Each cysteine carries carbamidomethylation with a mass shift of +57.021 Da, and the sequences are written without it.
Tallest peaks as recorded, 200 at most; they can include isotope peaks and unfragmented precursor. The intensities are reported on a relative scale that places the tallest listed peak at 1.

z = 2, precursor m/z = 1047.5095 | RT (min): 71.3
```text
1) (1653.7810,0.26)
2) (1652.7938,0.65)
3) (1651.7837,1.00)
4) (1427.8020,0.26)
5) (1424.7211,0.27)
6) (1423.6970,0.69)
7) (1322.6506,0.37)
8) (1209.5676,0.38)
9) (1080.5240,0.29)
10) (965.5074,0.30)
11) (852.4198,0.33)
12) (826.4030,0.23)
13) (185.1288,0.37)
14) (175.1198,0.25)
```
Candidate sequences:
1. LAEEPMTLEDLSGEFGISR [almost certain, 99%]
Modifications: none
Formula: C90H144N22O33S
Monoisotopic mass: 2092.9987 Da
Backbone bonds with an ion: 9 of 18
Precursor neutral mass: 2093.004 Da
Residues whose order the peaks leave open: L1-A2, P5-M6, S12-S18
What each peak is: y1 (175.1198) | y8 (852.4198) | y9 (965.5074) | y10 (1080.5240) | y11 (1209.5676) | y12 (1322.6506) | y13 (1423.6970) | y15 (1651.7837) | y15^2 (826.4030) | b2 (185.1288) | y15+i (1652.7938)

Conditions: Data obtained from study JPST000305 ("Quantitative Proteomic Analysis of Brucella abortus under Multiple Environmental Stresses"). Taxon: Brucella abortus. Experimental condition: strain: 104-M; material: cells. Protease for the digest: trypsin. MS instrument: Q Exactive.